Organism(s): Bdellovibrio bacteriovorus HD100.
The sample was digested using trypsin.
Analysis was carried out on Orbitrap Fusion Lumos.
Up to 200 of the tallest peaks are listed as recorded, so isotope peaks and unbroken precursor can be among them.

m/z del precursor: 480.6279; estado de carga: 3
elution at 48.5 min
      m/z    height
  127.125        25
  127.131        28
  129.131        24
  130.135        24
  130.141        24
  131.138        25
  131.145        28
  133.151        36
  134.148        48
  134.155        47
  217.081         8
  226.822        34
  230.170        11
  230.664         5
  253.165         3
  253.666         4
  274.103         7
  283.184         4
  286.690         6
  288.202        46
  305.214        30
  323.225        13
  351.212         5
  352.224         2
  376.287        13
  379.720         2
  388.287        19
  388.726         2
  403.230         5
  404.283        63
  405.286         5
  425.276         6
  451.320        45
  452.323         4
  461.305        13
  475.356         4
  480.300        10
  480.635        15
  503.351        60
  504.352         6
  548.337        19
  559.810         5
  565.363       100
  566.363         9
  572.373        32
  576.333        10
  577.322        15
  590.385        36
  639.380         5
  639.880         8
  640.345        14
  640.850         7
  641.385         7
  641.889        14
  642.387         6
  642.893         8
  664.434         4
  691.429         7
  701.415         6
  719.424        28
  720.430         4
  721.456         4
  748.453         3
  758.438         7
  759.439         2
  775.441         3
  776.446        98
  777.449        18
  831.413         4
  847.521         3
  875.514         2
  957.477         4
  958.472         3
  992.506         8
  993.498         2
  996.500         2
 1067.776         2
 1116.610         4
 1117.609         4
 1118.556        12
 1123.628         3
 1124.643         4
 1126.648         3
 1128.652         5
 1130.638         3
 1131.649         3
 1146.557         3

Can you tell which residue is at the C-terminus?
Residue: lysine (K).

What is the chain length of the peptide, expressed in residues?
Residue count: 8.

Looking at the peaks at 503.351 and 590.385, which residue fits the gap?
The spacing comes out at 87.034. That corresponds to serine (S), residue mass 87.032.

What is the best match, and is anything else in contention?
{"(+304.21)-VVSEGVNK(+304.21)": "99%"}

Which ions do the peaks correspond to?
tag reporter = 127.125; tag reporter = 127.131; tag reporter = 129.131; tag reporter = 130.135; tag reporter = 130.141; tag reporter = 131.138; tag reporter = 131.145; tag reporter = 133.151; tag reporter = 134.148; tag reporter = 134.155; int. SE = 217.081; int. SEG = 274.103; y2(2+) = 283.184; intact tag = 305.214; a1 = 376.287; b1 = 404.283; b1 isotope = 405.286; y1 = 451.320; y1 isotope = 452.323; a2 = 475.356; b2 = 503.351; b2 isotope = 504.352; y2-NH3 = 548.337; y2 = 565.363; y2 isotope = 566.363; b3-H2O = 572.373; b3 = 590.385; y3 = 664.434; a4 = 691.429; b4-H2O = 701.415; b4 = 719.424; b4 isotope = 720.430; y4 = 721.456; a5 = 748.453; b5-H2O = 758.438; b5-H2O isotope = 759.439; b5 = 776.446; b5 isotope = 777.449; a6 = 847.521; b6 = 875.514

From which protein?
Iron-regulated ABC transporter ATPase subunit SufC (sufC, Q6MRA5), residues 189 to 196.

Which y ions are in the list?
y1, y2, y3 and y4.

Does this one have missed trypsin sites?
Missed sites: 0.